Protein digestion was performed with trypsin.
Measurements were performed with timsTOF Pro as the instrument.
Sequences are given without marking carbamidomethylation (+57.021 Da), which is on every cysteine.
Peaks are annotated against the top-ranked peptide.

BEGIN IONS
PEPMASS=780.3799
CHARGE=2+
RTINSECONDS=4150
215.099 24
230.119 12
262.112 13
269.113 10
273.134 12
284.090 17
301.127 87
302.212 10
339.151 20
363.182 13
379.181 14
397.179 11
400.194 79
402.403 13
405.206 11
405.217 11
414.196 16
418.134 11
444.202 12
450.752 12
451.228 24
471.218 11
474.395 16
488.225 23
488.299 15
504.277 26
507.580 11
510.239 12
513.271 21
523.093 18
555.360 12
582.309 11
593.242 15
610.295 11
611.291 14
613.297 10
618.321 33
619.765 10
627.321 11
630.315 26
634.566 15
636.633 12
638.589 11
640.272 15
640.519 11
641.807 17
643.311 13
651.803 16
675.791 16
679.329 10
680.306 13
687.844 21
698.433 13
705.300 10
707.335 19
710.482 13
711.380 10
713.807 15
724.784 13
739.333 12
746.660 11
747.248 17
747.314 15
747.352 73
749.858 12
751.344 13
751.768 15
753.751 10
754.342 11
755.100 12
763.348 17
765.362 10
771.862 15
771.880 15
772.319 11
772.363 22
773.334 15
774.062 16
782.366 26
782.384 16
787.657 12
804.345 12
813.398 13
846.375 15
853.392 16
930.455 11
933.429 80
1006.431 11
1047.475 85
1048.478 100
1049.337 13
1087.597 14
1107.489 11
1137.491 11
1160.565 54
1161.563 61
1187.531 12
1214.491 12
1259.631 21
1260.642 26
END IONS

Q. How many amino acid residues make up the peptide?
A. 12 residues in total.

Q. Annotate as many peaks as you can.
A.
ion	m/z
a2	273.134
b2	301.127
b3	400.194
y3	405.206
internal ENVT	444.202
y4	504.277
b4	513.271
b5-NH3	610.295
y5	618.321
b5	627.321
y10 2+	630.315
y6	747.352
precursor-NH3 2+	771.862
precursor-NH3 2+ iso1	772.363
b6	813.398
y7	933.429
y8	1047.475
y8 iso1	1048.478
y9	1160.565
y9 iso1	1161.563
y10	1259.631
y10 iso1	1260.642

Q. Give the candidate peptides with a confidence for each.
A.
1) WNVINWENVTER (0.99)

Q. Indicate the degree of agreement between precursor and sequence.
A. Using the theoretical m/z of 780.3837, one obtains an error of -4.9 ppm.

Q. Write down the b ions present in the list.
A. b2, b3, b4, b5 and b6.

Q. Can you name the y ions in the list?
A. y3, y4, y5, y6, y7, y8, y9 and y10.